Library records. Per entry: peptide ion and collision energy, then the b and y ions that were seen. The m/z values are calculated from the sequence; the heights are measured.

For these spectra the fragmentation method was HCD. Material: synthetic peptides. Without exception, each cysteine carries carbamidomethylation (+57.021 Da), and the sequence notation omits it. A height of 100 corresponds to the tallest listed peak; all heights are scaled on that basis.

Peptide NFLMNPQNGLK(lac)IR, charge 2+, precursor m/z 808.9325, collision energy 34
175.119  35 (y(1))
262.119  33 (b(2))
288.203  13 (y(2))
375.203  50 (b(3))
488.319  19 (y(3))
499.293  10 (y(8)^2)
506.243  3 (b(4))
658.425  12 (y(5))
717.339  5 (b(6))
772.468  8 (y(6))
900.526  7 (y(7))
997.579  100 (y(8))
1111.622  47 (y(9))
1242.662  45 (y(10))
1355.746  13 (y(11))

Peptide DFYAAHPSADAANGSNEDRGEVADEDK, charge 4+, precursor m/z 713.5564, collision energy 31
147.113  38 (y(1))
262.140  89 (y(2))
263.103  94 (b(2))
338.661  3 (y(6)^2)
340.165  3 (y(9)^3)
353.153  3 (b(6)^2)
391.182  38 (y(3))
426.166  12 (b(3))
445.196  5 (b(8)^2)
497.203  9 (b(4))
506.209  8 (y(4))
509.744  9 (y(9)^2)
567.257  18 (y(10)^2)
568.240  9 (b(5))
573.746  2 (b(11)^2)
577.246  22 (y(5))
631.778  6 (y(11)^2)
666.286  1 (b(13)^2)
676.315  13 (y(6))
688.800  5 (y(12)^2)
716.309  22 (y(21)^3)
732.316  7 (y(13)^2)
760.827  46 (y(14)^2)
761.995  15 (y(22)^3)
785.674  6 (y(23)^3)
795.334  1 (b(16)^2)
802.352  2 (b(7))
809.353  53 (y(24)^3)
817.848  63 (y(15)^2)
853.367  19 (y(16)^2)
862.379  16 (y(8))
863.708  60 (y(25)^3)
864.029  86 (b(25)^3)
888.885  15 (y(17)^2)
889.384  29 (b(8))
902.371  3 (b(26)^3)
912.730  1 (y(26)^3)
946.399  17 (y(18)^2)
960.421  5 (b(9))
981.917  2 (y(19)^2)
1018.480  16 (y(9))
1025.433  22 (y(20)^2)
1073.960  100 (y(21)^2)
1075.448  23 (b(10))
1088.452  5 (b(21)^2)
1133.507  1 (y(10))
1142.489  2 (y(22)^2)
1146.485  12 (b(11))
1217.522  3 (b(12))
1376.592  4 (y(12))
1388.587  2 (b(14))
1463.625  1 (y(13))
1520.646  1 (y(14))
1634.689  5 (y(15))

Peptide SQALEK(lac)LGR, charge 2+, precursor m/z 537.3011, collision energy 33
175.119  10 (y(1))
216.098  49 (b(2))
232.140  10 (y(2))
287.135  26 (b(3))
337.695  1 (y(5)^2)
345.224  11 (y(3))
394.237  2 (y(6)^2)
400.219  2 (b(4))
529.262  1 (b(5))
545.341  23 (y(4))
674.383  42 (y(5))
787.467  44 (y(6))
842.462  1 (b(7))
858.504  100 (y(7))
986.563  1 (y(8))

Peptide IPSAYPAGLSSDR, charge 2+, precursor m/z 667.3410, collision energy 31
175.119  21 (y(1))
211.144  9 (b(2))
290.146  1 (y(2))
298.176  5 (b(3))
369.213  11 (b(4))
401.706  4 (y(8)^2)
464.210  4 (y(4))
483.238  11 (y(9)^2)
532.277  6 (b(5))
562.273  1 (y(11)^2)
610.799  22 (y(12)^2)
634.315  5 (y(6))
705.353  12 (y(7))
757.388  1 (b(8))
802.405  100 (y(8))
957.504  1 (b(10))
965.469  13 (y(9))
1036.506  14 (y(10))
1123.538  27 (y(11))
1220.591  5 (y(12))

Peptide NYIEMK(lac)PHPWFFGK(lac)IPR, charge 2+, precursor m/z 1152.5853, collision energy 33
175.119  41 (y(1))
272.172  36 (y(2))
278.114  60 (b(2))
391.198  44 (b(3))
520.240  40 (b(4))
1219.662  100 (y(9))
1453.774  77 (y(11))

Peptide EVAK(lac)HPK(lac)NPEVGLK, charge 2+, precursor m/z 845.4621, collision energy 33
147.113  30 (y(1))
229.118  12 (b(2))
260.197  23 (y(2))
300.155  4 (b(3))
317.218  29 (y(3))
416.287  24 (y(4))
500.271  11 (b(4))
524.775  4 (b(8)^2)
527.301  6 (y(9)^2)
595.830  15 (y(10)^2)
637.330  31 (b(5))
637.822  5 (b(10)^2)
642.382  24 (y(6))
695.888  9 (y(11)^2)
715.867  3 (b(12)^2)
731.407  13 (y(12)^2)
756.425  13 (y(7))
772.409  7 (b(13)^2)
780.941  4 (y(13)^2)
934.499  8 (b(7))
956.541  10 (y(8))
1048.542  29 (b(8))
1053.594  100 (y(9))
1190.653  21 (y(10))
1274.638  10 (b(10))
1373.706  7 (b(11))
1390.769  4 (y(11))
1430.727  10 (b(12))
1543.812  5 (b(13))

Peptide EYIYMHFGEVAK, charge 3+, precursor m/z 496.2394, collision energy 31
147.113  100 (y(1))
159.113  2 (y(3)^2)
218.150  27 (y(2))
293.113  17 (b(2))
317.218  23 (y(3))
394.208  92 (y(7)^2)
406.197  3 (b(3))
419.184  7 (b(6)^2)
459.729  44 (y(8)^2)
503.282  30 (y(5))
541.260  83 (y(9)^2)
597.802  31 (y(10)^2)
650.351  53 (y(6))
679.334  2 (y(11)^2)
700.301  1 (b(5))
787.410  63 (y(7))
837.360  1 (b(6))
918.450  18 (y(8))
1041.450  1 (b(8))
1081.514  2 (y(9))

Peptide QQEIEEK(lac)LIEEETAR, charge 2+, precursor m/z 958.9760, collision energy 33
175.119  20 (y(1))
246.156  6 (y(2))
257.124  19 (b(2))
347.204  16 (y(3))
386.167  25 (b(3))
476.246  21 (y(4))
499.251  4 (b(4))
605.289  33 (y(5))
628.294  2 (b(5))
734.332  72 (y(6))
757.336  4 (b(6))
847.416  84 (y(7))
957.452  3 (b(7))
960.500  81 (y(8))
1070.536  2 (b(8))
1160.616  61 (y(9))
1289.658  68 (y(10))
1418.701  100 (y(11))
1531.785  42 (y(12))
1660.828  42 (y(13))

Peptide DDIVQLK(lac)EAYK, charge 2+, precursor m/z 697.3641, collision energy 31
147.113  100 (y(1))
231.061  19 (b(2))
310.176  19 (y(2))
344.145  77 (b(3))
381.213  19 (y(3))
442.740  2 (b(7)^2)
443.214  32 (b(4))
476.261  2 (y(7)^2)
507.261  8 (b(8)^2)
510.256  30 (y(4))
582.337  3 (y(9)^2)
624.311  7 (b(10)^2)
639.851  3 (y(10)^2)
684.356  10 (b(6))
710.372  23 (y(5))
823.456  33 (y(6))
884.472  1 (b(7))
951.515  43 (y(7))
1050.583  35 (y(8))
1163.667  1 (y(9))

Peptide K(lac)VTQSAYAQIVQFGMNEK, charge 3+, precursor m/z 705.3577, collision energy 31
147.113  44 (y(1))
201.123  16 (b(3)^2)
265.153  3 (b(4)^2)
276.155  28 (y(2))
300.192  26 (b(2))
344.187  89 (b(6)^2)
390.198  42 (y(3))
401.239  28 (b(3))
425.719  37 (b(7)^2)
427.197  6 (y(7)^2)
461.237  35 (b(8)^2)
476.731  6 (y(8)^2)
521.239  28 (y(4))
525.267  15 (b(9)^2)
529.298  9 (b(4))
578.260  86 (y(5))
581.809  4 (b(10)^2)
616.330  18 (b(5))
687.367  91 (b(6))
725.329  100 (y(6))
850.430  36 (b(7))
853.387  50 (y(7))
921.468  24 (b(8))
952.456  91 (y(8))
957.475  1 (y(17)^2)
984.480  2 (b(17)^2)
1049.526  32 (b(9))
1065.540  37 (y(9))
1162.610  1 (b(10))
1193.598  12 (y(10))
1261.679  1 (b(11))
1264.635  1 (y(11))

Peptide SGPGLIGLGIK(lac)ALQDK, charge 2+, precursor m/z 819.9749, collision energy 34
145.061  2 (b(2))
147.113  16 (y(1))
242.114  4 (b(3))
262.140  17 (y(2))
299.135  32 (b(4))
390.198  15 (y(3))
412.219  42 (b(5))
503.282  26 (y(4))
525.303  6 (b(6))
574.320  27 (y(5))
582.325  6 (b(7))
695.409  4 (b(8))
747.948  5 (y(14)^2)
774.436  35 (y(6))
887.520  10 (y(7))
944.541  48 (y(8))
1057.625  17 (y(9))
1114.647  100 (y(10))
1227.731  58 (y(11))

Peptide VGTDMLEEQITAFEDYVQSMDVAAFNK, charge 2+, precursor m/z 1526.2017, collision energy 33
147.113  76 (y(1))
157.097  27 (b(2))
258.145  73 (b(3))
261.156  86 (y(2))
408.224  35 (y(3))
479.261  99 (y(4))
504.212  51 (b(5))
550.298  100 (y(5))
649.367  40 (y(6))
744.345  39 (y(13)^2)
764.394  56 (y(7))
982.466  74 (y(9))

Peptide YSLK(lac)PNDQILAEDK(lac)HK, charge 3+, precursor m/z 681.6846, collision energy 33
147.113  11 (y(1))
251.103  30 (b(2))
284.172  26 (y(2))
364.187  7 (b(3))
400.201  7 (y(6)^2)
445.716  5 (b(7)^2)
456.743  9 (y(7)^2)
484.288  25 (y(3))
513.285  2 (y(8)^2)
564.303  30 (b(4))
566.288  2 (b(9)^2)
577.314  2 (y(9)^2)
599.315  22 (y(4))
661.356  2 (b(5))
691.849  6 (y(11)^2)
728.357  30 (y(5))
740.376  76 (y(12)^2)
799.394  89 (y(6))
840.434  19 (y(13)^2)
890.425  3 (b(7))
912.479  100 (y(7))
940.492  9 (y(15)^2)
1018.484  6 (b(8))
1025.563  28 (y(8))
1131.568  4 (b(9))
1153.621  7 (y(9))
1268.648  14 (y(10))
1382.691  7 (y(11))
1479.744  21 (y(12))